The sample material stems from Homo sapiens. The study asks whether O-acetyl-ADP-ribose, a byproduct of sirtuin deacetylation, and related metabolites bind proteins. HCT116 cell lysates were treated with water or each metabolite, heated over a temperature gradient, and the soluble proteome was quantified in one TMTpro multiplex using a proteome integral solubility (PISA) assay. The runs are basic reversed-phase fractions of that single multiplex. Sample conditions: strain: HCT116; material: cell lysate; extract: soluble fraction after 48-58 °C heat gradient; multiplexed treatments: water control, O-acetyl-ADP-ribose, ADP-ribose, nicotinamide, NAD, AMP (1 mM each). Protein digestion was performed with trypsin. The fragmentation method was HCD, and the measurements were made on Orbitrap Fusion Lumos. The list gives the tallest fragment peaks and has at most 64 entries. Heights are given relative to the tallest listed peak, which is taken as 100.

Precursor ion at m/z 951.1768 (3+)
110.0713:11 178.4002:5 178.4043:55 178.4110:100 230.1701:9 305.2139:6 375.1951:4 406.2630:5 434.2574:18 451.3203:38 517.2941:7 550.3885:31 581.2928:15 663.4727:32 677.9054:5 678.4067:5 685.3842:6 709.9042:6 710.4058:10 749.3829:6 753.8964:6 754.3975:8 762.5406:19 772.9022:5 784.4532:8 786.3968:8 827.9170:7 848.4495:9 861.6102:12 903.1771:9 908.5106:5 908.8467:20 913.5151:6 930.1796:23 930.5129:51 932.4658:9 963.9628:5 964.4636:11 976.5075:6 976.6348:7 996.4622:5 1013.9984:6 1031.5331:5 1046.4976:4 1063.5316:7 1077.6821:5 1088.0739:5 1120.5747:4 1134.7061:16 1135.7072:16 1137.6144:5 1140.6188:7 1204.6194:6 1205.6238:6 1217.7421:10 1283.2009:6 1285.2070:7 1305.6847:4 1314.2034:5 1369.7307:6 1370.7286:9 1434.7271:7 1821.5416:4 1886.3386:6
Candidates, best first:
- (tmtpro)-EM(ox)PAVQLDTQHM(ox)GTDVVIVK(tmtpro) (secure, 99%)
Modifications: a TMTpro tag on the N-terminus, oxidation on M2, oxidation on M12 and a TMTpro tag on K20 | Formula: C111[13C]14H209N27[15N]4O39S2 | Calculated monoisotopic mass: 2850.5116 Da | Mass error: -1.1 ppm | Matched intensity: 44% | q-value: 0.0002 | Source protein: SPRY domain-containing protein 7 (SPRYD7, Q5W111) | Position in protein: 24-43 | Organism: Homo sapiens
Labelled peaks: 451.3203 = y1 | 550.3885 = y2 | 663.4727 = y3 | 762.5406 = y4 | 861.6102 = y5 | 976.6348 = y6 | 1077.6821 = y7 | 1134.7061 = y8 | 709.9042 = y10²⁺ | 434.2574 = b1 | 581.2928 = b2 | 749.3829 = b4 | 848.4495 = b5 | 976.5075 = b6 | 1204.6194 = b8 | 1217.7421 = y9-CH4SO | 677.9054 = y10-CH4SO²⁺ | 517.2941 = b2-CH4SO | 685.3842 = b4-CH4SO | 784.4532 = b5-CH4SO | 1140.6188 = b8-CH4SO | 1369.7307 = b10-CH4SO | 406.2630 = a1 | 110.0713 = immonium H | 305.2139 = whole tag | 678.4067 = y10-CH4SO²⁺ iso1 | 710.4058 = y10²⁺ iso1 | 1135.7072 = y8 iso1 | 1205.6238 = b8 iso1 | 1370.7286 = b10-CH4SO iso1